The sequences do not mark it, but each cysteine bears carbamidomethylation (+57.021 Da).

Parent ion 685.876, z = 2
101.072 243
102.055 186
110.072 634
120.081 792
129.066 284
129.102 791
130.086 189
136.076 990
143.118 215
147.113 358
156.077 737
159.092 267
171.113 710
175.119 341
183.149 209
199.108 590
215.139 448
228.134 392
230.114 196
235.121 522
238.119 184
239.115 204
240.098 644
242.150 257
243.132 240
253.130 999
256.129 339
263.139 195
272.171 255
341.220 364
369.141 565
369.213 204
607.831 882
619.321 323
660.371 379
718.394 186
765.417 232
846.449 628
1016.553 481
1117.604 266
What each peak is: 129.10 a2; 130.09 y1-NH3; 147.11 y1; 159.09 imm W; 228.13 internal-GLG; 238.12 internal-PTG-H2O; 242.15 internal-LGA; 256.13 internal-PTG; 341.22 internal-LGAV; 369.21 internal-PTGL; 607.83 y12++; 619.32 y5; 718.39 y6; 846.45 y8; 1016.55 y10; 1117.60 y11
Peptide matches:
  GVPTGLGAVWNTAK - 99%
Mods: none
Explained intensity: 36%
Bonds covered: 7 of 13
Cleavage: one end was not made by the enzyme
Residues the ladder does not order: G1-V2, G5-L6, G7-A8, W10-A13

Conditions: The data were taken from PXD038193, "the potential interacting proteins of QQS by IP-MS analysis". Sample organism: Arabidopsis thaliana. Experimental condition: material: anthers; time: flower stage 12-15; genotype: wild type; extract: anti-FLAG immunoprecipitation. Proteolysis was carried out with trypsin. MS2 spectra: HCD, acquired on LTQ.